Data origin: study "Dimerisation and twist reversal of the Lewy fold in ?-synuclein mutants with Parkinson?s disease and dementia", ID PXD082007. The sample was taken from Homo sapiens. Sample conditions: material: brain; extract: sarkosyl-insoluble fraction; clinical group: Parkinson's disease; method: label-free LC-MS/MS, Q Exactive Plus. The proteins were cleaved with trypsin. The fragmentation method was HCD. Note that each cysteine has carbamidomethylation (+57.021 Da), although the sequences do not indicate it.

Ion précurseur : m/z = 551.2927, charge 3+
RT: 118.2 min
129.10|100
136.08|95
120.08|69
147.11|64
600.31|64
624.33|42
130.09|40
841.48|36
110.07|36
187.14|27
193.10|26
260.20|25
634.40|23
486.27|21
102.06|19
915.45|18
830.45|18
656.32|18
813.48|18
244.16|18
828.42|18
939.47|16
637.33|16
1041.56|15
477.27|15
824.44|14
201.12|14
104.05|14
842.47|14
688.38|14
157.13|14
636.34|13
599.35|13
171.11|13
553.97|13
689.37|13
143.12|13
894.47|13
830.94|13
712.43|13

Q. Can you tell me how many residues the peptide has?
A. The peptide has 14 residues.

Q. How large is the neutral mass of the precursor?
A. 1650.856 Da, i.e. (m/z − 1.00728) × 3.

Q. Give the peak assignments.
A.
y1 147.11
y4 477.27
y5 624.33
y7 824.44
y8 939.47
b4 486.27
b5 600.31
b7 828.42
b8 915.45
y1-H2O 129.10
y1-NH3 130.09
imm E 102.06
imm F 120.08

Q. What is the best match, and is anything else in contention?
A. RESLNIDSIFSKDK (very high)

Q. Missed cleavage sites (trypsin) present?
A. 2 missed, following R1 and K12.

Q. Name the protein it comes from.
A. Ubiquitin carboxyl-terminal hydrolase 54 (USP54, Q70EL1), residues 580 to 593.